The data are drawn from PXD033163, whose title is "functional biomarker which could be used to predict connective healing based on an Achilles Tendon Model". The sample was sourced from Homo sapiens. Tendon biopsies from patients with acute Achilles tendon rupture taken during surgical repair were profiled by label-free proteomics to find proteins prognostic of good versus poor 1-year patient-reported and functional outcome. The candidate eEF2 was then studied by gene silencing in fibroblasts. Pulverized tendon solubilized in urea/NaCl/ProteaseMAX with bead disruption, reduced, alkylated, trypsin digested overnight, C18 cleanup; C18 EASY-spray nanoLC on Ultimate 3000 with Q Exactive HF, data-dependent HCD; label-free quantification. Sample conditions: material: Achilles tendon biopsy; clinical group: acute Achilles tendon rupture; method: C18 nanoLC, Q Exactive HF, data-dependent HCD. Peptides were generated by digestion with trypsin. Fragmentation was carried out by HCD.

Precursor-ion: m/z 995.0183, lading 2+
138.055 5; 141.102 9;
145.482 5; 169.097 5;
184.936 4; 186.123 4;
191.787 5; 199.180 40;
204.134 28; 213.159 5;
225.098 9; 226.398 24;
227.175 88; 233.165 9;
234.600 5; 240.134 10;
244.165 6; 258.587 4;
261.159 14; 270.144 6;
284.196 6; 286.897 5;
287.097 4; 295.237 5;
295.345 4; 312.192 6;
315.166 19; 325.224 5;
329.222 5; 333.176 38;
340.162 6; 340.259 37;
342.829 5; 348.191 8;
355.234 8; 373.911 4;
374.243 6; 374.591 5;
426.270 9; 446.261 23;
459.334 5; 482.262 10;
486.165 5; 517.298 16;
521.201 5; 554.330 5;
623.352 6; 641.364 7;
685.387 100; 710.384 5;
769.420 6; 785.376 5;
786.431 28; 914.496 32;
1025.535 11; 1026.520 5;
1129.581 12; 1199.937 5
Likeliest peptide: LLLFSDGNSQGATPAAIEK[Carbamidomethyl]
Chance of being right: 0.70
Precursor neutral mass: 1988.022 Da
Interpreted peaks: internal PA-CO 141.102, internal PA 169.097, y1-H2O 186.123, a2 199.180, y1 204.134, b2 227.175, internal LF-CO 233.165, internal PAA 240.134, internal LF 261.159, internal ATP 270.144, internal DGN 287.097, y2-H2O 315.166, y2 333.176, b3 340.259, internal LFS 348.191, internal LLF 374.243, y3 446.261, internal PAAIE 482.262, y4 517.298, y6 685.387, y7 786.431, y9 914.496, y10-NH3 1025.535, y11 1129.581